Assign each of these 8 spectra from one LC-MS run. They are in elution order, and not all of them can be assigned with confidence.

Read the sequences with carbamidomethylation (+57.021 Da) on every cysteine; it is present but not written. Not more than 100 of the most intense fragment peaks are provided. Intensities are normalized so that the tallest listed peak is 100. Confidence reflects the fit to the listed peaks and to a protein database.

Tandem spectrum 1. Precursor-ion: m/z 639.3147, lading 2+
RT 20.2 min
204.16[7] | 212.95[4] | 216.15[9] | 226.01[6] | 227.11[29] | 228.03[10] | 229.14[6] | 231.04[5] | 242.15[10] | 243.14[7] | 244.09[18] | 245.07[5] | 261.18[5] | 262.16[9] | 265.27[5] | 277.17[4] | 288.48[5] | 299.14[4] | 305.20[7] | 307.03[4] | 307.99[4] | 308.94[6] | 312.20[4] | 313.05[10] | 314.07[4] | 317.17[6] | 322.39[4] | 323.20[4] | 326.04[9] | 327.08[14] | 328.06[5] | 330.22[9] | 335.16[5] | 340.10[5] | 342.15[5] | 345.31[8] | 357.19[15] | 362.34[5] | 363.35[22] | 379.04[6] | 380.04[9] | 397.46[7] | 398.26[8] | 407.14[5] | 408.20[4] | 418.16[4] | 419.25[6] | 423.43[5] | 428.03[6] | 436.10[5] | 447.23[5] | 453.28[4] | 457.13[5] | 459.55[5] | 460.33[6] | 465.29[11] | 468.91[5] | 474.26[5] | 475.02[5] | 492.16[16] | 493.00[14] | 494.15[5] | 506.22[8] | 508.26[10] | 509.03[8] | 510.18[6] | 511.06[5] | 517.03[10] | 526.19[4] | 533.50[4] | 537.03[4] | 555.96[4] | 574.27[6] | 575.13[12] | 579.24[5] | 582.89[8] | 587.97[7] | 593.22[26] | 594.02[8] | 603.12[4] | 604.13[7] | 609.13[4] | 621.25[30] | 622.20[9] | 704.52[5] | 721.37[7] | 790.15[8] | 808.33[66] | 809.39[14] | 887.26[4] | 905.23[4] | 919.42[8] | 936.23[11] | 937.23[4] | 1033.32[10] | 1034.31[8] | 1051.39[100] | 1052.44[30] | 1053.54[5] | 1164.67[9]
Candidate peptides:
* LLN[+0.9840]QSQTETDK 0.85
* LLNQ[+0.9840]SQTETDK 0.10
The peaks do not settle the modification site.
Peak labels (best match):
* 1051.39 = y9
* 808.33 = y7
* 1052.44 = y9 M+1
* 227.11 = b2
* 593.22 = y5
* 244.09 = y2-H2O
* 492.16 = y4
* 809.39 = y7 M+1
* 936.23 = y8
* 262.16 = y2
* 919.42 = y8-NH3
* 582.89 = y10^2+
* 594.02 = y5 M+1
* 721.37 = y6
* 474.26 = y4-H2O
* 342.15 = b3
* 937.23 = y8 M+1

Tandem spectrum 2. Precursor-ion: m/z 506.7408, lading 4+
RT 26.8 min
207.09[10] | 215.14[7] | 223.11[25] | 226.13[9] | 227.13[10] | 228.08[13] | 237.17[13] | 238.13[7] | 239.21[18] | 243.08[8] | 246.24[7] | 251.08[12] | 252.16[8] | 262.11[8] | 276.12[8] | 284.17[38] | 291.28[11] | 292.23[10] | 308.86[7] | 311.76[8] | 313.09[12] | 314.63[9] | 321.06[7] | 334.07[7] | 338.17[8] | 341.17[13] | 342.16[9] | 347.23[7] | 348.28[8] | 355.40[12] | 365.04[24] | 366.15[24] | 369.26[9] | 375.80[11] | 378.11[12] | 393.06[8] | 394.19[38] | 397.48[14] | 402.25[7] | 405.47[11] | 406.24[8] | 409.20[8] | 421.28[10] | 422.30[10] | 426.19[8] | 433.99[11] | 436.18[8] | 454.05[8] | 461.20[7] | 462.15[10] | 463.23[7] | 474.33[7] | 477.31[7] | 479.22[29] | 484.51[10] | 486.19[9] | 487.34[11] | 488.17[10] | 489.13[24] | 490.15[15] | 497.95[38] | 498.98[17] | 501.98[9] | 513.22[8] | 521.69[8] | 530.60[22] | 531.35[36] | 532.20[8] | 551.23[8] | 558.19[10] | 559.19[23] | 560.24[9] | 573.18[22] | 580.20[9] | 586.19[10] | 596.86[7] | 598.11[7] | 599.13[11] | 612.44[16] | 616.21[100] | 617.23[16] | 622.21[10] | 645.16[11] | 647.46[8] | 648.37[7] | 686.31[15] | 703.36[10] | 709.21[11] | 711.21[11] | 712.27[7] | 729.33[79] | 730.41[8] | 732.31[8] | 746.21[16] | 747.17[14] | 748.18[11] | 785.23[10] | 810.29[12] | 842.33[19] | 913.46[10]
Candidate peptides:
* AFKPSPTAYSYTSHM[+15.9949]YR selected as M+1 0.99
Peak labels:
* 729.33 = b7
* 531.35 = b5
* 612.44 = y9^2+
* 810.29 = y6
* 709.21 = y5
* 622.21 = y4
* 730.41 = b7 M+1
* 311.76 = y4^2+
* 338.17 = y2
* 532.20 = b5 M+1
* 321.06 = y2-NH3
* 347.23 = b3

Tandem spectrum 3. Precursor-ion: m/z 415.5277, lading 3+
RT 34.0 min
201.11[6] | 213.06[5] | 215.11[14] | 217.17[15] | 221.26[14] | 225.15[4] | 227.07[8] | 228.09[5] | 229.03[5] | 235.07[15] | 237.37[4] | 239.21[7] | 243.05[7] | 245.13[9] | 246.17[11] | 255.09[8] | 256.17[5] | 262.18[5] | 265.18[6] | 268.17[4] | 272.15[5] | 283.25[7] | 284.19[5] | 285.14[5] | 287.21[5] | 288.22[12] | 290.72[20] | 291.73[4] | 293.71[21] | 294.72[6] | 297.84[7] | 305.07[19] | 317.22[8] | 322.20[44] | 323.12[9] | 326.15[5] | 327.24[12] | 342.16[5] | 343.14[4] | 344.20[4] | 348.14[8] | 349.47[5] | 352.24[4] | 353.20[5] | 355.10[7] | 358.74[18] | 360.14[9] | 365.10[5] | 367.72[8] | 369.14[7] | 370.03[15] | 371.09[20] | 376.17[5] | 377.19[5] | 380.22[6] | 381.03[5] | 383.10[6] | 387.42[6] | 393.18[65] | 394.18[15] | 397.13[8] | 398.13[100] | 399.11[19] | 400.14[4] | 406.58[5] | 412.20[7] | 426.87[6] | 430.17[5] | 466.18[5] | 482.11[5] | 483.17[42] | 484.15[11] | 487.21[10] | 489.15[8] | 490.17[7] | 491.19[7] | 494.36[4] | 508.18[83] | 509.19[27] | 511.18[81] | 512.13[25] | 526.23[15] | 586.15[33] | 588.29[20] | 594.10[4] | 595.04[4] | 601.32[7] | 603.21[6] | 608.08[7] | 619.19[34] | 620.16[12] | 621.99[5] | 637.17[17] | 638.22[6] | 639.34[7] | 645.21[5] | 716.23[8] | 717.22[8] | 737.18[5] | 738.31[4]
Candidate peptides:
* YD[-18.0106]HLPEDAFR 0.80
Peak labels:
* 398.13 = b3
* 508.18 = y4
* 511.18 = b4
* 393.18 = y3
* 322.20 = y2
* 483.17 = a4
* 509.19 = y4 M+1
* 512.13 = b4 M+1
* 305.07 = y2-NH3 or b5^2+
* 399.11 = b3 M+1
* 637.17 = y5
* 370.03 = a3
* 394.18 = y3 M+1
* 360.14 = b6-H2O^2+
* 638.22 = y5 M+1

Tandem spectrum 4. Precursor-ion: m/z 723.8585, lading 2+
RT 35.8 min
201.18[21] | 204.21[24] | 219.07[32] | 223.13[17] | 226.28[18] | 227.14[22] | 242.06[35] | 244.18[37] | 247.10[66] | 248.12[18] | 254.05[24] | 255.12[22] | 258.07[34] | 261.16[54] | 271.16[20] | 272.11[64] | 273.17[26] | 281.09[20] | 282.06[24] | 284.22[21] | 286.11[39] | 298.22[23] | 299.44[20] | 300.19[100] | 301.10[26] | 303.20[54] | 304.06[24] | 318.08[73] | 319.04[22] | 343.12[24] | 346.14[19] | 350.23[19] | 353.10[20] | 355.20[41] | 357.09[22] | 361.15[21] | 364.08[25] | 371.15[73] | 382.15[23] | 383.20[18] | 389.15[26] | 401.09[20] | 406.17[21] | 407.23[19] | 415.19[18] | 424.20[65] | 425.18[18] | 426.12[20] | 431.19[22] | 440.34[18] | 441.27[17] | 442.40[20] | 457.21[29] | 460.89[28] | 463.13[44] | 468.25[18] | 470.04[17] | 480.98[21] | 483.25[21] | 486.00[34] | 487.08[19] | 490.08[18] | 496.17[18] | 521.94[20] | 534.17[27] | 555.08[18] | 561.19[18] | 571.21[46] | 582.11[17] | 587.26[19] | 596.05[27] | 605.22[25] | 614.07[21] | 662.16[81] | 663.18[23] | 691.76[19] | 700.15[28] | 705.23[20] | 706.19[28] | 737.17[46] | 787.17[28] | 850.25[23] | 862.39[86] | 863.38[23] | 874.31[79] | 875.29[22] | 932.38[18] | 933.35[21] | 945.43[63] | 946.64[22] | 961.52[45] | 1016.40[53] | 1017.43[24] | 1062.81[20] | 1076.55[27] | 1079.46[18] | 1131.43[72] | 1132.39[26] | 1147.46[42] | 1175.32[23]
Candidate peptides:
* DALADVSIGAAGSN[+0.9840]GK 0.95
Peak labels:
* 300.19 = b3
* 862.39 = y10
* 662.16 = y8
* 371.15 = b4
* 272.11 = a3
* 961.52 = y11
* 463.13 = y5
* 1147.46 = y13
* 486.00 = b5
* 534.17 = y6
* 1076.55 = y12
* 389.15 = y4-NH3
* 605.22 = y7
* 204.21 = y2
* 343.12 = a4
* 282.06 = b3-H2O
* 863.38 = y10 M+1
* 663.18 = y8 M+1
* 406.17 = y4
* 353.10 = b4-H2O
* 587.26 = y7-H2O
* 468.25 = b5-H2O

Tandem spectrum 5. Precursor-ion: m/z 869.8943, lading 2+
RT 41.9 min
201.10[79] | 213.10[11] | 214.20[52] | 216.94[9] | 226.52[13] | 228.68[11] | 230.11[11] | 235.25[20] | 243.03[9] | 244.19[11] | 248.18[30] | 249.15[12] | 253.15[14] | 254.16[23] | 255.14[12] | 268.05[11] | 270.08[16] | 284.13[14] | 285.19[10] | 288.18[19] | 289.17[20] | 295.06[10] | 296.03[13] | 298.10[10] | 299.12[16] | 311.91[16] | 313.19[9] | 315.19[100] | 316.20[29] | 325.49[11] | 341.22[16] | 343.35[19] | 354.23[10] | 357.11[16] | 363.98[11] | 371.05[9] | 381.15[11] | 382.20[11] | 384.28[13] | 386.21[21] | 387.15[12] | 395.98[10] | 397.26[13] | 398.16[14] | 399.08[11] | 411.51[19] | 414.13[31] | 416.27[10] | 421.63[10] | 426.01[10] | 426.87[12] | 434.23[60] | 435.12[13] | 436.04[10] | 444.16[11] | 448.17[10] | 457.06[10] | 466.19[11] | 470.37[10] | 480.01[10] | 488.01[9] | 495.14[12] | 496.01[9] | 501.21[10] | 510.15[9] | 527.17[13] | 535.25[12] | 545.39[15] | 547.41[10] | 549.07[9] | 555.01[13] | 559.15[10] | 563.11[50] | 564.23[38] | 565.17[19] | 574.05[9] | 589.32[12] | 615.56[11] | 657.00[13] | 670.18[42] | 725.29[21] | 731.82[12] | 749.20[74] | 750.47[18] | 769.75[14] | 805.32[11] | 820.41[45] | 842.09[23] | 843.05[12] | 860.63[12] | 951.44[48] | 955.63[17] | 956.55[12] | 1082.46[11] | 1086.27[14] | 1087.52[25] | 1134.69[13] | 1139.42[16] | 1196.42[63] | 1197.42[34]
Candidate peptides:
* TVNVEGGMMAWEGETK 0.99
Peak labels:
* 315.19 = b3
* 201.10 = b2
* 749.20 = y6
* 1196.42 = y11
* 434.23 = y4
* 563.11 = y5
* 951.44 = y8
* 820.41 = y7
* 1197.42 = y11 M+1
* 414.13 = b4
* 248.18 = y2
* 386.21 = a4
* 1139.42 = y10
* 435.12 = y4 M+1
* 397.26 = b4-NH3
* 1082.46 = y9
* 230.11 = y2-H2O
* 298.10 = b3-NH3

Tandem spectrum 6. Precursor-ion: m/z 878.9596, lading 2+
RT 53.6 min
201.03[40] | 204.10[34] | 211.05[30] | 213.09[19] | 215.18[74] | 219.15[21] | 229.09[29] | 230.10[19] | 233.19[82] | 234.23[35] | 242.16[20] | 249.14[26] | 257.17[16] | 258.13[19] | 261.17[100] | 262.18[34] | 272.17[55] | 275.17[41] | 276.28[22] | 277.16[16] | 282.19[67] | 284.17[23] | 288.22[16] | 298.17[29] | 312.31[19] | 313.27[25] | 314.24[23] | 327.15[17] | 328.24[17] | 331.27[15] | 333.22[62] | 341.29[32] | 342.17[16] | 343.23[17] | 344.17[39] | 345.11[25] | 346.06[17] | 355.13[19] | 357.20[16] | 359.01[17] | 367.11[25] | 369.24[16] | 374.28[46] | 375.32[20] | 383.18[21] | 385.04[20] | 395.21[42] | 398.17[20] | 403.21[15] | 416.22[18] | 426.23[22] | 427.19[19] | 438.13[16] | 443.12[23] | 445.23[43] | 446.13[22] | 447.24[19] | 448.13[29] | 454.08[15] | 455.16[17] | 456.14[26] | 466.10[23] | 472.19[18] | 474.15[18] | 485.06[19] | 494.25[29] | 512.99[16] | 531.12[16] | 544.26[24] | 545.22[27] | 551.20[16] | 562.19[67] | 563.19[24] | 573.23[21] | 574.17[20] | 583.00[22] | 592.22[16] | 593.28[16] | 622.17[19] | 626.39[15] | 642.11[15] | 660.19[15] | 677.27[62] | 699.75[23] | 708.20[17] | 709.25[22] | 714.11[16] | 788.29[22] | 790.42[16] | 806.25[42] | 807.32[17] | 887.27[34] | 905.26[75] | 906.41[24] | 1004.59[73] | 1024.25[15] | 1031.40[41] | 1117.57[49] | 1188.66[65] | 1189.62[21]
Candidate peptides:
* TLGSPIALVVEN[+0.9840]NDWK 0.85
* TLGSPIALVVENN[+0.9840]DWK 0.15
The peaks do not settle the modification site.
Peak labels (best match):
* 905.26 = y7
* 215.18 = b2
* 1004.59 = y8
* 562.19 = y4
* 1188.66 = y10
* 677.27 = y5
* 333.22 = y2
* 272.17 = b3
* 1117.57 = y9
* 806.25 = y6
* 448.13 = y3
* 545.22 = y4-NH3
* 456.14 = b5
* 906.41 = y7 M+1
* 563.19 = y4 M+1
* 544.26 = y4-H2O
* 788.29 = y6-H2O
* 1189.62 = y10 M+1
* 807.32 = y6 M+1
* 331.27 = a4

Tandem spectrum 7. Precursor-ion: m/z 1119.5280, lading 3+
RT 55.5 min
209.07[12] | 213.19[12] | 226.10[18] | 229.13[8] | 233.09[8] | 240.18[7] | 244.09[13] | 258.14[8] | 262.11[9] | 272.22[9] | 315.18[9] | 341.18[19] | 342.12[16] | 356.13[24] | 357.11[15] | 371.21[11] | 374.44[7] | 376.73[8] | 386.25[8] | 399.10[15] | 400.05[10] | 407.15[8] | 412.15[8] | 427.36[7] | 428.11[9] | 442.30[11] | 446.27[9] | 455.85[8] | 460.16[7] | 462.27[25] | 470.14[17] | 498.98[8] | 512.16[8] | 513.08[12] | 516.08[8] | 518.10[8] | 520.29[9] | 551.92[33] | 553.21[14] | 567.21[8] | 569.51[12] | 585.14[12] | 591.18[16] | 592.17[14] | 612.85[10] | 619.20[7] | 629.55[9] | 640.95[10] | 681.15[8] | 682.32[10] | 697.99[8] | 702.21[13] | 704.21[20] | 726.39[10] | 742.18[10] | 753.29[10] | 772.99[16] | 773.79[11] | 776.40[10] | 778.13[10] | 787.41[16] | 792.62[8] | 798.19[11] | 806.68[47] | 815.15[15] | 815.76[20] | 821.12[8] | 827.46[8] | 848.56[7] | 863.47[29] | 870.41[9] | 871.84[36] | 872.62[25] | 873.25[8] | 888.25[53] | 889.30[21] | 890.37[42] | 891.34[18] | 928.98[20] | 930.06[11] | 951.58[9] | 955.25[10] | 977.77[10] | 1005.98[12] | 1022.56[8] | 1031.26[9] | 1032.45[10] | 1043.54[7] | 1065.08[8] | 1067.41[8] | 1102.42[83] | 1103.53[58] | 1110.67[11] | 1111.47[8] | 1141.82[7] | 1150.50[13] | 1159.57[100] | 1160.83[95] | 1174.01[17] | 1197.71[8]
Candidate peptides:
* AHFCWADPQDENTGIIVELGPDGELESLSR selected as M+1 0.85
* AHFCWADPQDEN[+0.9840]TGIIVELGPDGELESLSR 0.10
The 1 Da shift has two readings: isotope or deamidation.
Peak labels (best match):
* 1159.57 = y11
* 1102.42 = y10
* 1103.53 = y10 M+1
* 888.25 = b7
* 890.37 = y8
* 871.84 = b15^2+
* 551.92 = y10^2+
* 462.27 = y4
* 356.13 = b3
* 889.30 = b7 M+1
* 704.21 = y6
* 891.34 = y8 M+1
* 591.18 = y5
* 702.21 = b5
* 244.09 = y2-H2O
* 209.07 = b2
* 977.77 = b17^2+
* 262.11 = y2
* 873.25 = y8-NH3
* 516.08 = b4

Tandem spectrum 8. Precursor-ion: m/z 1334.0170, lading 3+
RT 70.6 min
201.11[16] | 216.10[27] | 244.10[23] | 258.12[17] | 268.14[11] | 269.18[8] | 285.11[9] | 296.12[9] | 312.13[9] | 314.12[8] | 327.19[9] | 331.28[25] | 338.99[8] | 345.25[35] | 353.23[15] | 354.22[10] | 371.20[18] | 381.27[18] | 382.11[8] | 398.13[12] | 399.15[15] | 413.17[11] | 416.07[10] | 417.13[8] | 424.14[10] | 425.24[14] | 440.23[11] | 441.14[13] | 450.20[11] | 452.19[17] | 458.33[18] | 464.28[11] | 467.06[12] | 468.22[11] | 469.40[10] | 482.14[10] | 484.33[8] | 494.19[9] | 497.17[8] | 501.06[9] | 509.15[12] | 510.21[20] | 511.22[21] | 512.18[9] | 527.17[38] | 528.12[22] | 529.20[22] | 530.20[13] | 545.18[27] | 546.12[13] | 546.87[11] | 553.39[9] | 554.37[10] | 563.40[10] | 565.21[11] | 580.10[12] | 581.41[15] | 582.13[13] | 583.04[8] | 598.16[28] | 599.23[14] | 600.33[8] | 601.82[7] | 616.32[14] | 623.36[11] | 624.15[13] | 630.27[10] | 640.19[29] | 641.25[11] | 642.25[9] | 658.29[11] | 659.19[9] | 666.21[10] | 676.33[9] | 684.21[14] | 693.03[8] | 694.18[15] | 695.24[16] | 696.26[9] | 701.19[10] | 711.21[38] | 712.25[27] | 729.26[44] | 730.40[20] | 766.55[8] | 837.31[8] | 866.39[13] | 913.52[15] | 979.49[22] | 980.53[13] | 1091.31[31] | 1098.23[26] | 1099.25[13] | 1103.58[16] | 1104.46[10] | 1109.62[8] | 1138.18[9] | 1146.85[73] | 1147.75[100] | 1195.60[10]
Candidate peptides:
* SLSQELAPLGITVNAVNPGPTDSTWMTDEIRNFLSPK selected as M+1 0.75
* SLSQELAPLGITVNAVNPGPTDSTWMTDEIRN[+0.9840]FLSPK 0.05
The 1 Da shift has two readings: isotope or deamidation.
Peak labels (best match):
* 1146.85 = y20^2+
* 729.26 = b7
* 711.21 = b7-H2O
* 527.17 = b5-H2O
* 1091.31 = y30^3+
* 545.18 = b5
* 1098.23 = y19^2+
* 331.28 = y3
* 244.10 = y2
* 730.40 = b7 M+1
* 1103.58 = y9
* 201.11 = b2
* 399.15 = b4-NH3
* 546.12 = b5 M+1
* 398.13 = b4-H2O
* 658.29 = b6
* 416.07 = b4
* 1104.46 = y9 M+1
* 1109.62 = b11

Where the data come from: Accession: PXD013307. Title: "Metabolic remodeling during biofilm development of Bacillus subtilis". This sample is of Bacillus subtilis subsp. subtilis NCIB 3610 = ATCC 6051 = DSM 10 origin. Experimental condition: strain: NCIB 3610; material: pellicle biofilm cells; time: 28 h. enzyme=trypsin. The fragmentation method was HCD. Fragment tolerance: 0.5 m/z.